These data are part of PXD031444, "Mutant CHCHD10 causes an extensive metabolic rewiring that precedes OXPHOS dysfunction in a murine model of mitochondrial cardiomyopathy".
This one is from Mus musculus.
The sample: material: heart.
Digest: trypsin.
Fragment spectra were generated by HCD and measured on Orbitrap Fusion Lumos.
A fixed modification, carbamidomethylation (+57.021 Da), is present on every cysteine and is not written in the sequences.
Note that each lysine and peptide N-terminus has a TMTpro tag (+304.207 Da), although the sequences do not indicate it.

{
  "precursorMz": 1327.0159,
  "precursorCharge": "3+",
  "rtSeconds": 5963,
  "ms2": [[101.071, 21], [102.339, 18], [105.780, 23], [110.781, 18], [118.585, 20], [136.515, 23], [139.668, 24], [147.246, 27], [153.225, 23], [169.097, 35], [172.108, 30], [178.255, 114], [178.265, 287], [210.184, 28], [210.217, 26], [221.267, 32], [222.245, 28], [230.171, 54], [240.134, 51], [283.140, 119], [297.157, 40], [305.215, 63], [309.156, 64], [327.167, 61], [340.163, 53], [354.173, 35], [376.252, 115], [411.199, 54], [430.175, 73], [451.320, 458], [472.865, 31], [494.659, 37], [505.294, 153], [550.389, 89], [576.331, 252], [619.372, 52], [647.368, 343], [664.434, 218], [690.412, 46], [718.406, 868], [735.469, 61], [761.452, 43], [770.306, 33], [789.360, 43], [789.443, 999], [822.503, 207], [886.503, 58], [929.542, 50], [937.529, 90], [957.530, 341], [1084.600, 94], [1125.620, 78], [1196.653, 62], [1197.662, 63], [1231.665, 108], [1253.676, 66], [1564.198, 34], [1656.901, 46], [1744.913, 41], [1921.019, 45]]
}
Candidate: AEAAAAPAPAAGP[Oxidation]GQMSFTFASPTQVFFDSANVK (60%); alternatively AEAAAAPAPAAGPGQM[Oxidation]SFTFASPTQVFFDSANVK (40%)
From protein: ATP synthase F(1) complex subunit delta, mitochondrial (Atp5f1d, Q9D3D9); Position in protein: 23-56; Protein's organism: Mus musculus; Observed mass: 3978.026 Da
Identified fragments for the leading candidate: 789.443 -> b6, 718.406 -> b5, 451.320 -> y1, 647.368 -> b4, 957.530 -> b8, 576.331 -> b3, 664.434 -> y3, 822.503 -> y5, 505.294 -> b2, 376.252 -> b1, 1231.665 -> y8, 1084.600 -> y7, 937.529 -> y6, 550.389 -> y2, 1125.620 -> b10, 430.175 -> int. P[Oxidation]GQM, 1253.676 -> b12, 309.156 -> int. PTQ-H2O, 1197.662 -> b11 isotope, 305.215 -> whole tag, 1196.653 -> b11, 735.469 -> y4, 327.167 -> int. PTQ, 886.503 -> b7, 619.372 -> a4, 240.134 -> int. AAP, 929.542 -> a8, 690.412 -> a5, 1656.901 -> y12, 761.452 -> a6, 297.157 -> int. PAAG, 169.097 -> int. AP, 101.071 -> imm(Q)